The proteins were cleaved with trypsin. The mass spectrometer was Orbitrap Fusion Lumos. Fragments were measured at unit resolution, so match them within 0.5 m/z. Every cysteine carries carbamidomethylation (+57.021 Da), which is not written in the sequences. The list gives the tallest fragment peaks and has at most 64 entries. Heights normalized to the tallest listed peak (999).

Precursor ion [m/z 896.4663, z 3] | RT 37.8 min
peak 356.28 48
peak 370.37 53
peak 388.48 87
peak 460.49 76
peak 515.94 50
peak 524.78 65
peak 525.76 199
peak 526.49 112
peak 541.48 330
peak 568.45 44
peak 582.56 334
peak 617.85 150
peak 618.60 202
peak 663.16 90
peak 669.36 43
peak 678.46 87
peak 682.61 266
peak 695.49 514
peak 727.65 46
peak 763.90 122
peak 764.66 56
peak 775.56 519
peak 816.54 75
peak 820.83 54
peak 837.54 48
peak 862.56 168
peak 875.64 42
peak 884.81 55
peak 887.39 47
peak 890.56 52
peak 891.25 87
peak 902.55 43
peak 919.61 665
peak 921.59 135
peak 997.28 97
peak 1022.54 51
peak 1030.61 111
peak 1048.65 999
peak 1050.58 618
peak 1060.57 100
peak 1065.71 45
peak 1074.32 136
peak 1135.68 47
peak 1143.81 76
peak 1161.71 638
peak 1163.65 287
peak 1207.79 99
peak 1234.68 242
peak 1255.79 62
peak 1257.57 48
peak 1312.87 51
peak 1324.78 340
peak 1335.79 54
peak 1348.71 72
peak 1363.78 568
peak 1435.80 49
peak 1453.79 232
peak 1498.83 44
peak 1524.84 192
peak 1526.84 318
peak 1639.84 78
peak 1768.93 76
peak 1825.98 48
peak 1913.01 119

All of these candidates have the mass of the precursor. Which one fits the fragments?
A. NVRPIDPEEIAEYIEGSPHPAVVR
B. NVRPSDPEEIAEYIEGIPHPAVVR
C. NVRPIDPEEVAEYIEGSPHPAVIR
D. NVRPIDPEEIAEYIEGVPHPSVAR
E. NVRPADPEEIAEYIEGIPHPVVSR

It's A: NVRPIDPEEIAEYIEGSPHPAVVR.

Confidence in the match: very high
Ions assigned: 356.28 [y3-NH3], 370.37 [b3], 388.48 [y7^2+], 460.49 [y9^2+], 524.78 [y10^2+], 525.76 [b9^2+], 541.48 [y5], 582.56 [b10^2+], 617.85 [b11^2+], 663.16 [y12^2+], 678.46 [y6], 682.61 [b12^2+], 695.49 [b6], 727.65 [y13^2+], 763.90 [b13^2+], 775.56 [y7], 862.56 [y8], 890.56 [precursor-H2O^3+], 902.55 [y9-NH3], 919.61 [y9], 921.59 [b8], 997.28 [y18^2+], 1022.54 [a9], 1030.61 [y10-H2O], 1048.65 [y10], 1050.58 [b9], 1074.32 [b19^2+], 1135.68 [a10], 1143.81 [y11-H2O], 1161.71 [y11], 1163.65 [b10], 1207.79 [b22^2+], 1234.68 [b11], 1324.78 [y12], 1363.78 [b12], 1435.80 [y13-H2O], 1453.79 [y13], 1524.84 [y14], 1526.84 [b13], 1639.84 [b14], 1768.93 [b15], 1825.98 [b16], 1913.01 [b17]